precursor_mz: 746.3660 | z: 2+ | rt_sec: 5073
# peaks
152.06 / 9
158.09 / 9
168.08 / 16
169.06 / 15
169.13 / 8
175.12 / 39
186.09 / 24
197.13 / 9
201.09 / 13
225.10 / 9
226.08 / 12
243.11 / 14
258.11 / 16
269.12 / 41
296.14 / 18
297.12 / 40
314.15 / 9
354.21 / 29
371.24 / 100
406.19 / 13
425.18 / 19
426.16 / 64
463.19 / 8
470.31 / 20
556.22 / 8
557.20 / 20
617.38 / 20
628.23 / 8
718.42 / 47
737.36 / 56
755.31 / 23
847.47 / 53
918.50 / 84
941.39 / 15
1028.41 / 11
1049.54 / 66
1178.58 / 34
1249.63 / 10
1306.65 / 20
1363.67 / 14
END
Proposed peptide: QGGAEMAETFVPVR (almost certain)
Modified residues: none
Error: -0.9 ppm
Intensity explained: 88%
Backbone bonds with an ion: 12 of 13
Taxon: Ruegeria pomeroyi
Observed mass: 1490.717 Da
Residues the ladder does not order: P12-V13
Explained peaks: 158.09 (a2), 168.08 (b2-H2O), 169.06 (b2-NH3), 169.13 (internal-VP-CO), 175.12 (y1), 186.09 (b2), 197.13 (internal-VP), 201.09 (internal-AE), 225.10 (b3-H2O), 226.08 (b3-NH3), 243.11 (b3), 258.11 (internal-GAE), 296.14 (b4-H2O), 297.12 (b4-NH3), 314.15 (b4), 354.21 (y3-NH3), 371.24 (y3), 425.18 (b5-H2O), 426.16 (b5-NH3), 470.31 (y4), 556.22 (b6-H2O), 557.20 (b6-NH3), 617.38 (y5), 628.23 (b7-NH3), 718.42 (y6), 737.36 (prec-H2O++), 847.47 (y7), 918.50 (y8), 1049.54 (y9), 1178.58 (y10), 1249.63 (y11), 1306.65 (y12), 1363.67 (y13)

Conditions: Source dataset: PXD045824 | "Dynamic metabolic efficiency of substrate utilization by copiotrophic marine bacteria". The study covers Alteromonas macleodii and Ruegeria pomeroyi DSS-3. Two copiotrophic marine bacteria, Ruegeria pomeroyi DSS-3 and Alteromonas macleodii MIT1002, were grown in batch culture on glucose, acetate, or both at equal carbon equivalents. Growth, uptake, respiration and gene and protein expression were followed through the growth cycle to understand determinants of bacterial growth and carbon use efficiency. Proteomes of biological triplicates were measured by label-free LC-MS/MS. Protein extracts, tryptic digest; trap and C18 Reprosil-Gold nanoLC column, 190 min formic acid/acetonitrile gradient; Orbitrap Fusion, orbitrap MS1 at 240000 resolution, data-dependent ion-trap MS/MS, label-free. Proteolysis was carried out with trypsin. Mass spectrometer used: Orbitrap Fusion.